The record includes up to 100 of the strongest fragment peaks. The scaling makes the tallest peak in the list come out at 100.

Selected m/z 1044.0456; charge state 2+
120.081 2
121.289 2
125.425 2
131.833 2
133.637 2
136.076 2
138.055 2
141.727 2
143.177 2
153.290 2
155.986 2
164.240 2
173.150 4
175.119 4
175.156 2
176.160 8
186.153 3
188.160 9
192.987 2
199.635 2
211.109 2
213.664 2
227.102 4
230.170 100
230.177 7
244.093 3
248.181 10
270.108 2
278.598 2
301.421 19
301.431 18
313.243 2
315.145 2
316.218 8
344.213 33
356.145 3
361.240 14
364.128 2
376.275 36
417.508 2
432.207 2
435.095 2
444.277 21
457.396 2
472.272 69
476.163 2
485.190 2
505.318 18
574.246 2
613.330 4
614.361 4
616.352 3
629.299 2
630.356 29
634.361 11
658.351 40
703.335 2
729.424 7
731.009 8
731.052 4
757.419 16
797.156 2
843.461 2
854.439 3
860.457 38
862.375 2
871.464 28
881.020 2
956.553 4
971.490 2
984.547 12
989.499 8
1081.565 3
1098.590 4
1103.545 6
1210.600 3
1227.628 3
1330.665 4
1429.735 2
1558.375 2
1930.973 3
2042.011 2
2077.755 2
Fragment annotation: 376.28 is y1 +K[TMT6plex]; 505.32 is y2 +E; 634.36 is y3 +E; 860.46 is y5 +PE; 989.50 is y6 +E; 1103.55 is y7 +N; 1330.67 is y9 +NL; 1429.74 is y10 +V; 344.21 is b1 +[TMT6plex]-N; 472.27 is b2 +Q; 658.35 is b3 +W; 757.42 is b4 +V; 871.46 is b5 +N; 984.55 is b6 +L; 1098.59 is b7 +N; 1227.63 is b8 +E; 616.35 is y3-H2O; 971.49 is y6-H2O; 854.44 is b5-NH3; 1081.57 is b7-NH3; 1210.60 is b8-NH3; 316.22 is a1; 444.28 is a2; 630.36 is a3; 729.42 is a4; 956.55 is a6; 227.10 is int(EP); 244.09 is int(NE); 315.15 is int(QW); 356.15 is int(EPE); 485.19 is int(EPEE); 230.17 is cleaved tag
Ranking:
- [TMT6plex]-NQWVNLNEPEEEK[TMT6plex] [99%]
Chemical formula: C86[13C]8H145N21[15N]2O30; Theoretical neutral mass: 2086.0737 Da; Precursor mass error: +1.4 ppm; Share of listed intensity explained: 73%; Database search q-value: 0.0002; Observed mass: 2086.077 Da; Order not fixed by the main ion series: P9-E10

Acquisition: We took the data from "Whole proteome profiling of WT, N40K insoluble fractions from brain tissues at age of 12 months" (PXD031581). Organism(s): Mus musculus. Sample conditions: run type: fraction series; material: hippocampus; time: 12 months of age; extract: RIPA-insoluble fraction (8 M urea, 2% SDS); tmt mix: wild type and N40K transgenic; fraction: 36. Digestion of the proteins employed trypsin. These are HCD spectra acquired on Q Exactive HF.